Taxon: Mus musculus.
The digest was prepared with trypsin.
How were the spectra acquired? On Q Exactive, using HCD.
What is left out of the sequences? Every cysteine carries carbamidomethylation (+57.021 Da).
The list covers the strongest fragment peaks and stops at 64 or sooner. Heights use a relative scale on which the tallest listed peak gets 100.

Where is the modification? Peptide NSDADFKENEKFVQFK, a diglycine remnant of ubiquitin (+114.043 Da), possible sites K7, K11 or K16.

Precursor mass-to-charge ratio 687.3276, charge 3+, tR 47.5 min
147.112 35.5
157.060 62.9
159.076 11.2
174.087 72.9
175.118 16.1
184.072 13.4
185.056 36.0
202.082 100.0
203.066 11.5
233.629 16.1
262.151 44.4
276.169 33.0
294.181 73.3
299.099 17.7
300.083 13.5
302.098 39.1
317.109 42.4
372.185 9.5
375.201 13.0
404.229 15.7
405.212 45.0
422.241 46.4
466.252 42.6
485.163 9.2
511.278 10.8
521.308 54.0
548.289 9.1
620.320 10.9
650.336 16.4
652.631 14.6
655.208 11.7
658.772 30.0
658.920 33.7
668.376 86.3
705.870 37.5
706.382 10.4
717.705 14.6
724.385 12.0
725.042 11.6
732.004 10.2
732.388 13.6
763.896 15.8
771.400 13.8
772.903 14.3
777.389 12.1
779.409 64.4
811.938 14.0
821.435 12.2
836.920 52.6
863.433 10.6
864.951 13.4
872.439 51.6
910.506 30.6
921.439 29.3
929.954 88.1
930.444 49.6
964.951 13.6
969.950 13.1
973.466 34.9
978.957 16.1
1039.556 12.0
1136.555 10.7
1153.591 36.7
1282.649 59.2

Take y6+ at 910.506, y8+ at 1153.591 and y9+ at 1282.649: this evidence fits K11 and not K7. Agreement with y2+ at 294.181, y4+ at 521.308 and y5+ at 668.376 is found for K11 but not for K16. Site = K11; peptide = NSDADFKENEK[GG]FVQFK.

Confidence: almost certain, 99%
Fragment annotation:
- y1+, 147.11
- y2+, 294.18
- y3+, 422.24
- y4+, 521.31
- y5+, 668.38
- y6+, 910.51
- y7+, 1039.56
- y8+, 1153.59
- y9+, 1282.65
- y10++, 705.87
- y11++, 779.41
- y12++, 836.92
- y13++, 872.44
- y14++, 929.95
- y15++, 973.47
- b2+, 202.08
- b3+, 317.11
- y2-H2O+, 276.17
- y3-H2O+, 404.23
- y3-NH3+, 405.21
- y7-H2O++, 511.28
- y13-H2O++, 863.43
- y14-NH3++, 921.44
- y15-NH3++, 964.95
- b2-H2O+, 184.07
- b2-NH3+, 185.06
- b3-H2O+, 299.10
- b3-NH3+, 300.08
- b5-H2O+, 485.16
- a2+, 174.09
- int. SD, 203.07
- int. DAD, 302.10
- int. EK[GG], 372.19
- int. FVQ, 375.20